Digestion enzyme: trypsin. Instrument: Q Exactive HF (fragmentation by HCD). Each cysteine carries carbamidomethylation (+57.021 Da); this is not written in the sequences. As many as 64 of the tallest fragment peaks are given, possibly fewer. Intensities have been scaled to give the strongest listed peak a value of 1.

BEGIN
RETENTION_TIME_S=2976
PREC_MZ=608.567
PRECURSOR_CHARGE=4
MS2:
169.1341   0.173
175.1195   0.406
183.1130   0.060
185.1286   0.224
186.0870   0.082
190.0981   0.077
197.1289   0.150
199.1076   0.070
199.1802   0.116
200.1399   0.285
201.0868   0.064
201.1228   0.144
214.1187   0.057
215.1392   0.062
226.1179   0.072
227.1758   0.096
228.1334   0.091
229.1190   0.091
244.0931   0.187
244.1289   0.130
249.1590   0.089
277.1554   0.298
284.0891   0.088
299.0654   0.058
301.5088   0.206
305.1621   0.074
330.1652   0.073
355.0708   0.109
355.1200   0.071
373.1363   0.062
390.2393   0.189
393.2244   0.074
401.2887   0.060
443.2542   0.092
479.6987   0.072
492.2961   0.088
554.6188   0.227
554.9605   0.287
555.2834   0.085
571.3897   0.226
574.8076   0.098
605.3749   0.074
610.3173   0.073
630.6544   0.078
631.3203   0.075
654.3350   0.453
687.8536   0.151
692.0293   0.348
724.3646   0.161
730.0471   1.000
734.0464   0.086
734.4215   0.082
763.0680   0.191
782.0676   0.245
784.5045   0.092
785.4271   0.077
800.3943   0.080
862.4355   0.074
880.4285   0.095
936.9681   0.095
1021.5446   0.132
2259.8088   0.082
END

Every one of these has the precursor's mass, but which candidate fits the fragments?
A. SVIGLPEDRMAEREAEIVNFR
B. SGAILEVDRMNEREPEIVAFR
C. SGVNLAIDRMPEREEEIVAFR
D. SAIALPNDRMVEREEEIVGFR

The peptide is SGVNLAIDRMPEREEEIVAFR (C). The b and y ion matches total 2 for A, 7 for B, 15 for C and 2 for D.

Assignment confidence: very strong, 99%
Interpreted peaks: 175.1195 (y1), 393.2244 (y3), 492.2961 (y4), 605.3749 (y5), 734.4215 (y6), 574.8076 (y9^2+), 687.8536 (y11^2+), 554.6188 (y13^3+), 630.6544 (y15^3+), 654.3350 (y16^3+), 692.0293 (y17^3+), 730.0471 (y18^3+), 763.0680 (y19^3+), 782.0676 (y20^3+), 244.1289 (b3), 305.1621 (y2-NH3), 880.4285 (y14-NH3^2+), 936.9681 (y15-NH3^2+), 226.1179 (b3-H2O), 185.1286 (int LA), 200.1399 (int NL-CO), 201.1228 (int ID-CO), 214.1187 (int VN), 228.1334 (int NL), 229.1190 (int ID)